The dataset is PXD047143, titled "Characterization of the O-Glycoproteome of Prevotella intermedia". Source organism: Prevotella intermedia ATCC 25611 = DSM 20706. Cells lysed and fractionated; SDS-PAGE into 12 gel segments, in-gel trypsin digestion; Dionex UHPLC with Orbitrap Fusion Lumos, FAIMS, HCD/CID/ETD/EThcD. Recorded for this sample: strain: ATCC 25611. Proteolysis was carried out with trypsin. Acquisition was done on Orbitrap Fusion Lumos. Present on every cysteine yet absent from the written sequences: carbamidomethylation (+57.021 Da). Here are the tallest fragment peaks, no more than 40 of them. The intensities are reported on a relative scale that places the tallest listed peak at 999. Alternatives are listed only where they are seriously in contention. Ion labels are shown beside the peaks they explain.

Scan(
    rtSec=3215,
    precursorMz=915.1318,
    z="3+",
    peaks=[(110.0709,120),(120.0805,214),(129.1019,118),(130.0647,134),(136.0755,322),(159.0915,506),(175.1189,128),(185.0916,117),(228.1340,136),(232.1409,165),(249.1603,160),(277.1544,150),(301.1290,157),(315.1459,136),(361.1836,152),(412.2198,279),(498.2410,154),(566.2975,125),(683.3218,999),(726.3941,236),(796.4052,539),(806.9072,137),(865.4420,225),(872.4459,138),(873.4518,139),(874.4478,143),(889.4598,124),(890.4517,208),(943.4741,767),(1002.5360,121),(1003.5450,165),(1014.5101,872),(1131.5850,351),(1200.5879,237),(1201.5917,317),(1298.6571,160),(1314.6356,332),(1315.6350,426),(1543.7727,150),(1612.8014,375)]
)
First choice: no reliable match
Observed mass: 2742.374 Da